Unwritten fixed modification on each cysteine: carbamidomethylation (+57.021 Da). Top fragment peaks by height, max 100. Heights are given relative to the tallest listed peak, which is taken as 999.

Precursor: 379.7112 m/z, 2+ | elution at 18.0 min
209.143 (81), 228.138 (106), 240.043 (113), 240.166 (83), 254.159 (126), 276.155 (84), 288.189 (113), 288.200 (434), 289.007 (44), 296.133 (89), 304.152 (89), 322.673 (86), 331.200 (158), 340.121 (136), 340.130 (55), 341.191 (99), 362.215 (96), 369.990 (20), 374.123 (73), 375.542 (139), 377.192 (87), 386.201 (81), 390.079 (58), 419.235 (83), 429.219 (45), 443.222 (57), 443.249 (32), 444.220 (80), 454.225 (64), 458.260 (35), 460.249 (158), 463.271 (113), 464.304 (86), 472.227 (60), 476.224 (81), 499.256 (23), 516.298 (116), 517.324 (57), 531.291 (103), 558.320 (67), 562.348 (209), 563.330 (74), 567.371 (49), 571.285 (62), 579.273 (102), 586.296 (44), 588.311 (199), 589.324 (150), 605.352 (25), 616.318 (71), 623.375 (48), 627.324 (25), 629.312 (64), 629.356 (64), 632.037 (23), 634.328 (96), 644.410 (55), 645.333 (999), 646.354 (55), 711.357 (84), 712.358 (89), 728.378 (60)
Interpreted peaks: 288.200 y2 +IR; 460.249 y4 +GD; 531.291 y5 +A; 588.311 y6 +G; 645.333 y7 +G; 228.138 b3 +LGG; 386.201 y3-NH3; 443.222 y4-NH3; 571.285 y6-NH3; 627.324 y7-H2O
Ranking:
1) LGGAGDIR, firm, 99%
Mass error: -0.5 ppm | Bond coverage: 5 of 7 | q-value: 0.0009 | Protein match: Glycerol-3-phosphate acyltransferase (plsY, B8GZK4) | Position in protein: 34-41 | Taxon: Caulobacter vibrioides | Residues the ladder does not order: G5-D6, I7-R8

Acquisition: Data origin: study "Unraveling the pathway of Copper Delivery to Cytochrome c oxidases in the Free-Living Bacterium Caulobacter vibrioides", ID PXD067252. In terms of species, the sample is from Caulobacter vibrioides NA1000. The sample: strain: NA1000; material: whole cells. Protein digestion was performed with trypsin. Spectrometer: timsTOF Pro.